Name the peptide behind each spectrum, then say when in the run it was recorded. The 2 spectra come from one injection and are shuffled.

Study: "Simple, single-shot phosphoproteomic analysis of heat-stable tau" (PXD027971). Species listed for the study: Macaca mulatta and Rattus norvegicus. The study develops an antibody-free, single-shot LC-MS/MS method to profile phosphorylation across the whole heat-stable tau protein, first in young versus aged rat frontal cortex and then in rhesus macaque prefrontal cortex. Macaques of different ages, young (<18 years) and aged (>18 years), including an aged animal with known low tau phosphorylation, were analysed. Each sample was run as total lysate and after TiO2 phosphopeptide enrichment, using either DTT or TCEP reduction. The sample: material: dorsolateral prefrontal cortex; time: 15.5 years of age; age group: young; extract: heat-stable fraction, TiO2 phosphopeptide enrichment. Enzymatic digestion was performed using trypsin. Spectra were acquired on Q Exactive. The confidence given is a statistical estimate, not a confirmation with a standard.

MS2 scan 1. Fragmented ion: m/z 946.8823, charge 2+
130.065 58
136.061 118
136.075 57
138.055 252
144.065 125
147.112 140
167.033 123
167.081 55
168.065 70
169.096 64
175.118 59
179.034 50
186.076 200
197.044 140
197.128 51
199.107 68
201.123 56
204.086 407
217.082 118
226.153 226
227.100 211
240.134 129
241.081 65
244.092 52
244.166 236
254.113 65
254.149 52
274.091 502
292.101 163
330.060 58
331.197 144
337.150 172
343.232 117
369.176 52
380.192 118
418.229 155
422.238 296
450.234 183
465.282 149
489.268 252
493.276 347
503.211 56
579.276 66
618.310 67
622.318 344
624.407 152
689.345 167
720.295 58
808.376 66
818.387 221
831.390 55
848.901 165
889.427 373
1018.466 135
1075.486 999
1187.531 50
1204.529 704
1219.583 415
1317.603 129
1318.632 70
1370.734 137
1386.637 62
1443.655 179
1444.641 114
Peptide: AS(ph)LGS(ph)LEGEAEAEASSPK [0.99]
Fragment assignments: 147.112 (y1); 226.153 (y2-H2O); 244.166 (y2); 254.149 (b3-H3PO4); 331.197 (y3); 418.229 (y4); 489.268 (y5); 618.310 (y6); 689.345 (y7); 720.295 (b7-H3PO4); 818.387 (y8); 889.427 (y9); 1018.466 (y10); 1075.486 (y11); 1204.529 (y12); 1317.603 (y13); 1386.637 (y14-H3PO4); 1443.655 (y15-H3PO4)
RT (min): 123.7

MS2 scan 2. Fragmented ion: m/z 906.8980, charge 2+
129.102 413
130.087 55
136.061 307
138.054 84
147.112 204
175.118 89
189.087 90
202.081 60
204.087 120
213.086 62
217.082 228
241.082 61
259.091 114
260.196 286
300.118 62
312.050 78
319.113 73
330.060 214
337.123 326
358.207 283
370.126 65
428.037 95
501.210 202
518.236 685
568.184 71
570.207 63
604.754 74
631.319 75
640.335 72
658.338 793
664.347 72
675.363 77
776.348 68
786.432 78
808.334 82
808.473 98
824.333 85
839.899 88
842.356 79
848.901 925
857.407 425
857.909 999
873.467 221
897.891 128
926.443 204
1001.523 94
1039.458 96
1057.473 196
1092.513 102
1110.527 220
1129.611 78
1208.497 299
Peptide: EEES(ph)EKQSKPGEDLK [0.99]
Fragment assignments: 129.102 (y1-H2O); 130.087 (y1-NH3); 147.112 (y1); 241.082 (b2-H2O); 259.091 (b2); 260.196 (y2); 370.126 (b3-H2O); 658.338 (y6); 664.347 (y12-H3PO4++); 786.432 (y7); 842.356 (b7-H3PO4); 857.909 (p-H3PO4++); 873.467 (y8); 897.891 (p-H2O++); 1001.523 (y9); 1057.473 (b9-H3PO4); 1129.611 (y10)
RT (min): 46.2